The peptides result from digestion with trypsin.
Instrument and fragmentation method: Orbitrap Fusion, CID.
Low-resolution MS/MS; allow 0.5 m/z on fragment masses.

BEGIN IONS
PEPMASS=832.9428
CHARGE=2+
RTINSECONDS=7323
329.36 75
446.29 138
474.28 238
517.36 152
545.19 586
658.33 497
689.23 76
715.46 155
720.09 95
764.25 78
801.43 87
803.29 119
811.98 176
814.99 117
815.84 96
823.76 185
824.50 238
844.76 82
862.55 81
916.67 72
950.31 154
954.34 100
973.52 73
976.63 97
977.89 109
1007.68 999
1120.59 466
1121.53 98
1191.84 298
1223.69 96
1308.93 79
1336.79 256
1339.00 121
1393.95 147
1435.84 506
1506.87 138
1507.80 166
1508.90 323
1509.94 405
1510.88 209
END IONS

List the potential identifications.
[TMT6plex]-PFAIGFNC[Carbamidomethyl]SLGPR
Match confidence: 0.99

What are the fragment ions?
329.36 (y3+), 446.29 (a2+), 474.28 (b2+), 517.36 (a3+), 545.19 (b3+), 658.33 (b4+), 689.23 (y6+), 715.46 (b5+), 803.29 (y7+), 823.76 (precursor-H2O++), 862.55 (b6+), 950.31 (y8+), 976.63 (b7+), 1007.68 (y9+), 1120.59 (y10+), 1121.53 (y10+ isotope), 1191.84 (y11+), 1223.69 (b9+), 1308.93 (a10+), 1336.79 (b10+), 1393.95 (b11+)

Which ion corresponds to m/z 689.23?
The signal at m/z 689.23 is annotated y6+: the last 6 residues (CSLGPR), charge 1+.

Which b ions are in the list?
b2, b3, b4, b5, b6, b7, b9, b10 and b11.

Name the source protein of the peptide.
Methionine synthase (PAPYR_5128, A0ABQ8UIL1), residues 238 to 250.